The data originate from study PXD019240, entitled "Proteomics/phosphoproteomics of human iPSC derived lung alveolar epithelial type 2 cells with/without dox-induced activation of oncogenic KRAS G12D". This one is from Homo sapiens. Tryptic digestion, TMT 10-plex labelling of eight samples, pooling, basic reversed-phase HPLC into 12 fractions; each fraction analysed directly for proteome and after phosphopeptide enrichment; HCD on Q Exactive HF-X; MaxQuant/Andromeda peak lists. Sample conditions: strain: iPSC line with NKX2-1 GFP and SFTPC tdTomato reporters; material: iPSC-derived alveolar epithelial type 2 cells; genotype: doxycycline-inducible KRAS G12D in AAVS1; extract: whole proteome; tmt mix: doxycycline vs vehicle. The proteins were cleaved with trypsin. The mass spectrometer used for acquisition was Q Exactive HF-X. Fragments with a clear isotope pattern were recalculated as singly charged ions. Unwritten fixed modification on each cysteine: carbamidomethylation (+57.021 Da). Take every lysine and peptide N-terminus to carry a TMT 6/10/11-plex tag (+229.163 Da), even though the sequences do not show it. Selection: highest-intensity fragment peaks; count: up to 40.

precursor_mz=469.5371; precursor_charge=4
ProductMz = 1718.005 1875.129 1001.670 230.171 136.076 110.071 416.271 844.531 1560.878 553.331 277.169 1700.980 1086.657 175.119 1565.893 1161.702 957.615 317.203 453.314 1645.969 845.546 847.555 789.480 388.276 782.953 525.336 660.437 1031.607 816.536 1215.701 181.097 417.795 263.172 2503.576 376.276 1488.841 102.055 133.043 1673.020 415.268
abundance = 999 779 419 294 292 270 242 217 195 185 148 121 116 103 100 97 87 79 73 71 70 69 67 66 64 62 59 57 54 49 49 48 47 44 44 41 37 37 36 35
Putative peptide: GKAELEEQKR, 0.90
Mods: only the fixed ones; Precursor mass error: -0.1 ppm; Matched intensity: 32%; Backbone bonds with an ion: 5 of 9; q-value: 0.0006; From protein: Cingulin (CGN, Q9P2M7); Protein's organism: Homo sapiens; Observed mass: 1874.119 Da; Residues the ladder does not order: G1-E4, Q8-K9
Annotation: 102.055: imm E, 175.119: y1, 230.171: cleaved tag, 660.437: y3, 789.480: y4, 816.536: a4, 844.531: b4, 957.615: b5, 1031.607: y6, 1086.657: b6, 1215.701: b7, 1875.129: precursor